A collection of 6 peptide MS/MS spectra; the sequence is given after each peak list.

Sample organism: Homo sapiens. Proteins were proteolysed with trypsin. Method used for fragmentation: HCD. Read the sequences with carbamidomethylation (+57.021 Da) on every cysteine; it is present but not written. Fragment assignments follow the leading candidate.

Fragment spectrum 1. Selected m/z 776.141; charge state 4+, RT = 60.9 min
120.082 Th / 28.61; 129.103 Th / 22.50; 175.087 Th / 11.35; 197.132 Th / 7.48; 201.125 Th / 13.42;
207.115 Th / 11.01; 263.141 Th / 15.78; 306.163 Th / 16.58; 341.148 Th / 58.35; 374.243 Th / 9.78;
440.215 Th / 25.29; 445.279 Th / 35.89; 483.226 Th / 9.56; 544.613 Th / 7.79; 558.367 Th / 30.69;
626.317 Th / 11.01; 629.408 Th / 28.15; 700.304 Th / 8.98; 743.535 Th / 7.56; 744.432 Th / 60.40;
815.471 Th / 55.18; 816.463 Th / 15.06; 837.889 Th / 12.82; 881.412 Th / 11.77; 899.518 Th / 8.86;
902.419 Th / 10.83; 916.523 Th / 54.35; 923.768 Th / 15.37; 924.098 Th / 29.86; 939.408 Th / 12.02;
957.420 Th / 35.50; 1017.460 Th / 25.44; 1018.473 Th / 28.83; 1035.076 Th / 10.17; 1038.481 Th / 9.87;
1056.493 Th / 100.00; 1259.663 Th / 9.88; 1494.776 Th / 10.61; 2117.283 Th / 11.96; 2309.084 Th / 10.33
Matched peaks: 374.243 y_3 | 445.279 y_4 | 558.367 y_5 | 629.408 y_6 | 744.432 y_7 | 815.471 y_8 | 916.523 y_9 | 1259.663 y_12 | 626.317 b_6 | 957.420 b_9 | 1056.493 b_10 | 129.103 y_1-H2O | 939.408 b_9-H2O | 1038.481 b_10-H2O | 197.132 internal PV | 201.125 internal LS | 341.148 internal PEN | 440.215 internal VPEN | 120.082 F immonium
Candidates, best first:
1. KEPVGDDESVPENVLSFDDLTADALANLK | 0.90
From protein: Serine--tRNA ligase, cytoplasmic (SARS1, P49591) | Residues the ladder does not order: K1-D6, D7-S9, P11-F17, D18-L20, N27-K29

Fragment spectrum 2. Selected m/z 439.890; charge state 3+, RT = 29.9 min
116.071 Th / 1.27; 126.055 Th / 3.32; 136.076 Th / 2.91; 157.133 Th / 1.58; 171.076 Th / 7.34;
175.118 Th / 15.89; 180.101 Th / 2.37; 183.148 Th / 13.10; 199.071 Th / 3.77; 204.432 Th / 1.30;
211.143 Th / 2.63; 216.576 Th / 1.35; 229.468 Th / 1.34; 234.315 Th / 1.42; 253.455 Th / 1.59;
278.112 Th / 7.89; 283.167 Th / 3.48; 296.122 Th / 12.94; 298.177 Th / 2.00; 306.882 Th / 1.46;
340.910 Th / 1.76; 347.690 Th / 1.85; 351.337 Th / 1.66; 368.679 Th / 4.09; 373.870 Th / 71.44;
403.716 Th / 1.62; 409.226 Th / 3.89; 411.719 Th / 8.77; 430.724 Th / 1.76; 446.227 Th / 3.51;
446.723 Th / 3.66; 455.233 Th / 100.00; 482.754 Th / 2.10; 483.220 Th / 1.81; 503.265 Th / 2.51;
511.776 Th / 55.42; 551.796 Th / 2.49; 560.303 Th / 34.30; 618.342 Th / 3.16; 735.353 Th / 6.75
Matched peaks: 175.118 y_1 | 409.226 y_3 | 283.167 y_4 2+ | 347.690 y_5 2+ | 411.719 y_6 2+ | 511.776 y_8 2+ | 560.303 y_9 2+ | 373.870 y_9 3+ | 199.071 b_2 | 296.122 b_3 | 446.723 y_7-NH3 2+ | 503.265 y_8-NH3 2+ | 551.796 y_9-NH3 2+ | 278.112 b_3-H2O | 171.076 a_2 | 183.148 internal PL-CO | 211.143 internal PL | 298.177 internal SPL
Candidates, best first:
1. [-17.0265]-QSPLSQERPHR | 0.99
From protein: NFAT activation molecule 1 (NFAM1, Q8NET5) | Residues the ladder does not order: Q1-S2, L4-S5, P9-H10

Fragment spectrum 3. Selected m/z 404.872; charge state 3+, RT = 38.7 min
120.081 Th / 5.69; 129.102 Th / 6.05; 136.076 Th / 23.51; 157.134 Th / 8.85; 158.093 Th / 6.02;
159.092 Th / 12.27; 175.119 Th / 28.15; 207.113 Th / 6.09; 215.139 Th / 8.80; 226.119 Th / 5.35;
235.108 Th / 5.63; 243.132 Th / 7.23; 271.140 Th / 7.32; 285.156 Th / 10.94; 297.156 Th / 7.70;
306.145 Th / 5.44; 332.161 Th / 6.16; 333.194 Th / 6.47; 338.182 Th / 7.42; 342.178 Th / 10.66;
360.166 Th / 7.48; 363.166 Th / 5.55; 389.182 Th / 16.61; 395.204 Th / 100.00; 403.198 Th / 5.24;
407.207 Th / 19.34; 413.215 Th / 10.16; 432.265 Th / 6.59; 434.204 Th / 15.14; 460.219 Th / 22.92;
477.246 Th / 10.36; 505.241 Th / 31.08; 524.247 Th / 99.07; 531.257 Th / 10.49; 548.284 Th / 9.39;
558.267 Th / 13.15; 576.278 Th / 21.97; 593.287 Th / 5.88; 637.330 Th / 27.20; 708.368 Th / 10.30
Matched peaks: 175.119 y_1 | 338.182 y_2 | 395.204 y_3 | 524.247 y_4 | 637.330 y_5 | 708.368 y_6 | 363.166 b_4 | 434.204 b_5 | 505.241 b_6 | 576.278 b_7 | 158.093 y_1-NH3 | 558.267 b_7-H2O | 477.246 a_6 | 548.284 a_7 | 207.113 internal AY-CO | 215.139 internal LQ[+0.9840]-CO | 235.108 internal AY | 243.132 internal LQ[+0.9840] | 306.145 internal AYA | 136.076 Y immonium
Candidates, best first:
1. AGAYAAALQ[+0.9840]GYR | 0.99
From protein: Sorting nexin-15 (SNX15, Q9NRS6) | Residues the ladder does not order: A1-Y4

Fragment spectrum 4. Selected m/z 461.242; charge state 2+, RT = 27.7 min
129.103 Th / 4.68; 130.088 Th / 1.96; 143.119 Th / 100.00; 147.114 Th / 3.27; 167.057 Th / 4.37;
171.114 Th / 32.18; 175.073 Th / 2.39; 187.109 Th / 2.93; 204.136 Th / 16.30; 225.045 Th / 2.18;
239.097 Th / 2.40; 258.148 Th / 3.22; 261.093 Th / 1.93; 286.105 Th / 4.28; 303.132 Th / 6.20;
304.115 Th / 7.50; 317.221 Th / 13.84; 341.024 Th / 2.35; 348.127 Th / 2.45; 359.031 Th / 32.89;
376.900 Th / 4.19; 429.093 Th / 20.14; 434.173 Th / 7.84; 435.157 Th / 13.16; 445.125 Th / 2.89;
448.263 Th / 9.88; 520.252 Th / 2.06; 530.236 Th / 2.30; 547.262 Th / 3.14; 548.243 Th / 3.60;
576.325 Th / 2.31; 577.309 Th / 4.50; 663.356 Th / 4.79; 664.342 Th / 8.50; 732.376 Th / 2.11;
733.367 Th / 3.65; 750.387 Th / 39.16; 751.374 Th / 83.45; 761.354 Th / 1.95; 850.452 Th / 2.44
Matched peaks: 147.114 y_1 | 204.136 y_2 | 317.221 y_3 | 448.263 y_4 | 577.309 y_5 | 664.342 y_6 | 751.374 y_7 | 171.114 b_2 | 258.148 b_3 | 129.103 y_1-H2O | 130.088 y_1-NH3 | 187.109 y_2-NH3 | 733.367 y_7-H2O | 143.119 a_2 | 175.073 internal SS | 261.093 internal Q[+0.9840]M | 286.105 internal SSQ[+0.9840]-H2O | 304.115 internal SSQ[+0.9840] | 348.127 internal SQ[+0.9840]M | 435.157 internal SSQ[+0.9840]M
Candidates, best first:
1. AVSSQ[+0.9840]MIGK | 0.99
From protein: Succinate--CoA ligase [ADP-forming] subunit beta, mitochondrial (SUCLA2, Q9P2R7) | Residues the ladder does not order: A1-V2

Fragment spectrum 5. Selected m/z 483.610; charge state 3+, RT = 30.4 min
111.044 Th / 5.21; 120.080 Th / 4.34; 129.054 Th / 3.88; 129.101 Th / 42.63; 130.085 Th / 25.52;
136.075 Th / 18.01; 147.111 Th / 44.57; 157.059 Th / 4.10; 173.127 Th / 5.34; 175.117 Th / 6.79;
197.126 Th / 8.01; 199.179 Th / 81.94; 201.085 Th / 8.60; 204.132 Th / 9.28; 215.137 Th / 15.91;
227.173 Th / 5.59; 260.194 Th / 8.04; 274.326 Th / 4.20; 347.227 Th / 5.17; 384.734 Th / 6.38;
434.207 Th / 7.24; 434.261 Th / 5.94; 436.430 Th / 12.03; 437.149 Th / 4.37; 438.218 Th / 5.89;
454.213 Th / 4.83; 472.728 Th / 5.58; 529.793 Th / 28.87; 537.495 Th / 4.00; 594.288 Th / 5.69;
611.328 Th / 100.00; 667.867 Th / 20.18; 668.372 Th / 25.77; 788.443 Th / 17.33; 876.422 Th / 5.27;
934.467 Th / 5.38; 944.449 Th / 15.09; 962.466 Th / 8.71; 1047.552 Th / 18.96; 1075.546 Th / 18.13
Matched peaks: 147.111 y_1 | 260.194 y_2 | 347.227 y_3 | 434.261 y_4 | 788.443 y_8 | 529.793 y_10 2+ | 611.328 y_11 2+ | 667.867 y_12 2+ | 227.173 b_2 | 129.101 y_1-H2O | 130.085 y_1-NH3 | 199.179 a_2 | 136.075 Y immonium | 668.372 y_12 2+ M+1
Candidates, best first:
1. LLYNRPGTVSSLK with an M+1 precursor | 0.90
From protein: Protein DEK (DEK, P35659) | Residues the ladder does not order: N4-R5, P6-V9

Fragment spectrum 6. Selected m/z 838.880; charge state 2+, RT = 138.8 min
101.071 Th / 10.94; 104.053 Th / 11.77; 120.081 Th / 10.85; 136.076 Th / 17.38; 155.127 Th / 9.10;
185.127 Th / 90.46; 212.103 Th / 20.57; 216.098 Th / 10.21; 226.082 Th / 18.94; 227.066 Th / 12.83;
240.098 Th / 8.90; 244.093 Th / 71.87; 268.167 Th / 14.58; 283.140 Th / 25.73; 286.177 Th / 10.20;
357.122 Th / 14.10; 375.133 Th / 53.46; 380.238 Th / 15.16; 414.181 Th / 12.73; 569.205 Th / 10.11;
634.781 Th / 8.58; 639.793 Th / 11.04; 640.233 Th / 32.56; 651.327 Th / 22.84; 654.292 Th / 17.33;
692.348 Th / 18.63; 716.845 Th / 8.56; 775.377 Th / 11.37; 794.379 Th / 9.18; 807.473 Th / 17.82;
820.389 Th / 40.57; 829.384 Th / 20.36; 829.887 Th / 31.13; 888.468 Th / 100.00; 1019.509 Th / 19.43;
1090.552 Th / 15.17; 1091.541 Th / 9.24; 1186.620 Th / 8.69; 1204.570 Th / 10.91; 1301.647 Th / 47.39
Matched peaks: 692.348 y_6 | 888.468 y_8 | 1019.509 y_9 | 1090.552 y_10 | 1301.647 y_12 | 651.327 y_12 2+ | 716.845 y_13 2+ | 244.093 b_2 | 375.133 b_3 | 226.082 b_2-H2O | 227.066 b_2-NH3 | 357.122 b_3-H2O | 569.205 b_5-NH3 | 101.071 a_1 | 216.098 a_2 | 829.384 p-H2O 2+ | 212.103 internal PN | 283.140 internal PNA | 414.181 internal MPNA | 104.053 M immonium | 829.887 p-H2O 2+ M+1
Candidates, best first:
1. QDMPNAMPVSELTDK with an M+1 precursor | 0.90
From protein: ADP-ribosylation factor 5 (ARF5, P84085) | Residues the ladder does not order: Q1-D2, P4-N5, P8-V9, S10-K15